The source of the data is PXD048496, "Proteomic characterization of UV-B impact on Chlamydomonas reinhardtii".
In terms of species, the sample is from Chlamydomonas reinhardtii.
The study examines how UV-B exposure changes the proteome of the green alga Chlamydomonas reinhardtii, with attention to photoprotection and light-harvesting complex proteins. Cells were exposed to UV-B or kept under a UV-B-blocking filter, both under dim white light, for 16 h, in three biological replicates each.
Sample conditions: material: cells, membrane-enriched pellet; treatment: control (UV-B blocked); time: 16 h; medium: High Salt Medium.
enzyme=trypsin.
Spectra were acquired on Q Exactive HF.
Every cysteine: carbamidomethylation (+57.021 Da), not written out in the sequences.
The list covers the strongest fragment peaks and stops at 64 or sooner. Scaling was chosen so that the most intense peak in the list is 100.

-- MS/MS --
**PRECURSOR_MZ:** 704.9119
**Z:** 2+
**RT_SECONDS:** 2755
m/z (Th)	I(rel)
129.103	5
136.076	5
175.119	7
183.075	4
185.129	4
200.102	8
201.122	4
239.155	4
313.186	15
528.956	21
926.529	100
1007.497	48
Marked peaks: y9 at 926.529 | b2 at 200.102 | b3 at 313.186 | y1-H2O at 129.103 | y2-NH3 at 201.122 | b2-NH3 at 183.075 | internal-LA at 185.129
Leading candidate: AQLAVPAAQLDLAK - 60%